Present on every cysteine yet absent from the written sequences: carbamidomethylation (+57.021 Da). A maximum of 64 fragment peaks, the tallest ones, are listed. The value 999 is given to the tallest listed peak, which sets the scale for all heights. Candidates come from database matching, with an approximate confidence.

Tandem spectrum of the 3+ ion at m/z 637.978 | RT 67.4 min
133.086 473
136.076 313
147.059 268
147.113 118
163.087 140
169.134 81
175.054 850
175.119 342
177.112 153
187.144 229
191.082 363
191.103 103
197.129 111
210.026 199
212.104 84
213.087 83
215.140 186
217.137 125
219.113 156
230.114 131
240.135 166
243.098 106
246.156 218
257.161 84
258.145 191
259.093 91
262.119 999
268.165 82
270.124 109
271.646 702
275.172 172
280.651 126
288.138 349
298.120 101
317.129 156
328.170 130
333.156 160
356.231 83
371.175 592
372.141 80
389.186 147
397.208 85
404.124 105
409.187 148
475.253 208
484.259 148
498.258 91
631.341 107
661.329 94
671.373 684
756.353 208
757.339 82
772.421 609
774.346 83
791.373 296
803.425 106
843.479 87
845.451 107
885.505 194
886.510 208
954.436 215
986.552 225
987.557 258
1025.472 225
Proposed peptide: K[Carbamyl]AISDESIAYCDQLQK, 35%; alternatively [Carbamyl]-KAISDESIAYCDQLQK, 5%; alternatively none of these, 60%
Too few site-determining ions to place the modification firmly.
Precursor neutral mass: 1910.912 Da
What each peak is, taking the likeliest candidate: y1 +K = 147.113; y2 +Q = 275.172; y5 +DQL = 631.341; y6 +C = 791.373; y7 +Y = 954.436; y8 +A = 1025.472; b3 +K[Carbamyl]AI = 356.231; y2-H2O = 257.161; y2-NH3 = 258.145; y6-NH3 = 774.346; b7-H2O = 756.353; b7-NH3 = 757.339; Imm-Y = 136.076

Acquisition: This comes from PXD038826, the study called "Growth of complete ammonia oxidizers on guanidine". Sample species: Candidatus Nitrospira inopinata. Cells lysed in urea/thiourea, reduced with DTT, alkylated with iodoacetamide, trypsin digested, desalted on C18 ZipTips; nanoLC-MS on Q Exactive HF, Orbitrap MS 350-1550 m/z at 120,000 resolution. Proteins were digested with trypsin. Run on Q Exactive HF, fragmented with HCD.